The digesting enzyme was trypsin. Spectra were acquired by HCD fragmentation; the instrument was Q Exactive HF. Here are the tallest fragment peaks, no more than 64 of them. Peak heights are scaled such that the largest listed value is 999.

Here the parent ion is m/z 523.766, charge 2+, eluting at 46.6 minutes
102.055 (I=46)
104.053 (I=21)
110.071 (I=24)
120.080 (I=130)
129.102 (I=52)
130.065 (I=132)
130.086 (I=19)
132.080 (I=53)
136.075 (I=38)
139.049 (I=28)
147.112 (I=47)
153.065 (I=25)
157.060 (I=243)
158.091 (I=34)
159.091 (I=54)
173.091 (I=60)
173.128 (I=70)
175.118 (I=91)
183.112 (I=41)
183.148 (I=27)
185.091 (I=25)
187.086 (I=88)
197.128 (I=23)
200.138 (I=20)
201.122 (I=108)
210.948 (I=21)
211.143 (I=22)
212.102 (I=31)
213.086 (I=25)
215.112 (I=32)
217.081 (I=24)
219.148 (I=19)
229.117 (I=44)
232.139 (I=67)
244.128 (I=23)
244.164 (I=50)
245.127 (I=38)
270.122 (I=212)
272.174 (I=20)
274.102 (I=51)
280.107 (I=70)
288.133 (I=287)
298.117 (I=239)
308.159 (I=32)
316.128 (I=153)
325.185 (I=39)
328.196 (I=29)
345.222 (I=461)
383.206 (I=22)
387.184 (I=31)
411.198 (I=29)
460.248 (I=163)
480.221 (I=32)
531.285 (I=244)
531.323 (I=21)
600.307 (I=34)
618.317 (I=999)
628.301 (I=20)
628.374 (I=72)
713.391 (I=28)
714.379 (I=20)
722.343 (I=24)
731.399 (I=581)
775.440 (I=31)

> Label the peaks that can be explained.
y1 +R = 175.118, y2 +G = 232.139, y3 +L = 345.222, y4 +D = 460.248, y5 +A = 531.285, y6 +S = 618.317, y7 +L = 731.399, b2 +EW = 316.128, y1-NH3 = 158.091, y2-NH3 = 215.112, y3-NH3 = 328.196, y6-H2O = 600.307, y7-H2O = 713.391, y7-NH3 = 714.379, b2-H2O = 298.117, b3-H2O = 411.198, a1 = 102.055, a2 = 288.133, internal-LS-CO = 173.128, internal-LS-H2O = 183.112, internal-LS = 201.122, internal-DL = 229.117, internal-SAD = 274.102, internal-LSAD = 387.184, immonium W = 159.091

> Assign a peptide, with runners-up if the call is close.
EWLSADLGR
Chance of being right: 99%

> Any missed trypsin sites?
No missed cleavages.

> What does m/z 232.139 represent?
Identity of m/z 232.139: y2 - the last 2 residues (GR), charge 1+.

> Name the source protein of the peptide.
Lysosome-associated membrane glycoprotein 5 (LOC116291686, A0A6P8HQ03, Actinia tenebrosa), residues 328 to 336.